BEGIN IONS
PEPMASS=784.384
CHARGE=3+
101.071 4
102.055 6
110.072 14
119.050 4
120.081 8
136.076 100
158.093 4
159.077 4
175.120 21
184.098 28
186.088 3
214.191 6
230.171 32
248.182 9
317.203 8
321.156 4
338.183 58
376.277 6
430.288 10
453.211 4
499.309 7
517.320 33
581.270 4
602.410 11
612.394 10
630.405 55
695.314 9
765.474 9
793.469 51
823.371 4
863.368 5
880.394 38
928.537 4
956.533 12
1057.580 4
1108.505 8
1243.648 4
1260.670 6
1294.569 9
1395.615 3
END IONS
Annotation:
mz,ion
101.071,Q immonium
102.055,E immonium
136.076,Y immonium
158.093,y1-NH3
159.077,int(TG)
175.120,y1
186.088,int(GQ)
230.171,cleaved tag
317.203,b1
321.156,y2-NH3
338.183,y2
430.288,b2
453.211,y3
499.309,b3-H2O
517.320,b3
581.270,y4
602.410,a4
612.394,b4-H2O
630.405,b4
695.314,y5
765.474,a5
793.469,b5
823.371,y6
863.368,y7-NH3
880.394,y7
928.537,a6
956.533,b6
1057.580,b7
1108.505,y8
1243.648,b9
1294.569,y10
1395.615,y11
Best match: [+229.1629]-SISLYYTGEK[+100.0160]GQNQDYR (confidence 90%)
Modifications: a TMT 6/10/11-plex tag on the N-terminus and succinylation on K10
Chemical formula: C100[13C]4H156N25[15N]O36
Calculated monoisotopic mass: 2350.1280 Da
Intensity explained: 87%
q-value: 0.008
Organism: Homo sapiens
Measured neutral mass: 2350.130 Da

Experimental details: Biological source: Homo sapiens. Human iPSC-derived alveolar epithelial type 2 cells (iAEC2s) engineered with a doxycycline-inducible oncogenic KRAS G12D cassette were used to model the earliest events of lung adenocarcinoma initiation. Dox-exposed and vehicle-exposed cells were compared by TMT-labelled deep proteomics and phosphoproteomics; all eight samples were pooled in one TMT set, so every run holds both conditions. Digestion was done with trypsin. The experiment used Q Exactive HF-X as its mass spectrometer. Note that fragments of known charge are reported as if singly charged.